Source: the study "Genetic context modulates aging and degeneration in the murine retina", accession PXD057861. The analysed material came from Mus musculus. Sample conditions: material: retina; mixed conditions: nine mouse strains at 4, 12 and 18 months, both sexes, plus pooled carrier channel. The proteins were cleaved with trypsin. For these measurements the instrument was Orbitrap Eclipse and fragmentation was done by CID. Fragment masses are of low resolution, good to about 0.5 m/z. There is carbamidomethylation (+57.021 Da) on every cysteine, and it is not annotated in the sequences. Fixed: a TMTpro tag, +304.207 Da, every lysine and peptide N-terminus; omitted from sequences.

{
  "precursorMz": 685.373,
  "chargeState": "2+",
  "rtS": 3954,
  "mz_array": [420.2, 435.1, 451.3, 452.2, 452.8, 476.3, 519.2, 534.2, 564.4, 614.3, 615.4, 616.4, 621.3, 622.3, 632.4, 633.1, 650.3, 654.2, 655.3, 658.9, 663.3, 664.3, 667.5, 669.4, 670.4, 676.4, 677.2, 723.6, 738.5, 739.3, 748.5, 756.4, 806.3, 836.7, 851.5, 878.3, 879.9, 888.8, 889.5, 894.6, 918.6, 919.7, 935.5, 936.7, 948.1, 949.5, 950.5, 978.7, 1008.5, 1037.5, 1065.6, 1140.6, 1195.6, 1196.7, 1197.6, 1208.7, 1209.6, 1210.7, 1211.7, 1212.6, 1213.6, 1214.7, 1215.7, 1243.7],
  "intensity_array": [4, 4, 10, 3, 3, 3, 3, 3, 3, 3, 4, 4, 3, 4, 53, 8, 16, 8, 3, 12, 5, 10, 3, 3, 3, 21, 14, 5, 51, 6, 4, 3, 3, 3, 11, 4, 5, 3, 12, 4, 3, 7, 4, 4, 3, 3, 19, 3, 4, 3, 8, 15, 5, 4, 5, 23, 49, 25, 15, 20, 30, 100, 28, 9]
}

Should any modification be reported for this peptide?
Nope.

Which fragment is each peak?
  420.2 y4
  632.4 y6 +IV
  894.6 y8 +FD
  1008.5 y9 +N
  476.3 b2 +GN
  738.5 b4 +FD
  851.5 b5 +I
  950.5 b6 +V
  1037.5 b7 +S
  1195.6 b9 +GT
  614.3 y6-H2O
  615.4 y6-NH3
  676.4 p-H2O++
  1196.7 b9 M+1

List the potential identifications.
{"GNFDIVSGTR": "99%"}

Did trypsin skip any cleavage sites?
No.

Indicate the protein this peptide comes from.
Dolichol-phosphate mannosyltransferase subunit 1 (Dpm1, O70152), residues 138 to 147.

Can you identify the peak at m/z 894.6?
The ion y8 accounts for m/z 894.6: the last 8 residues (FDIVSGTR), charge 1+.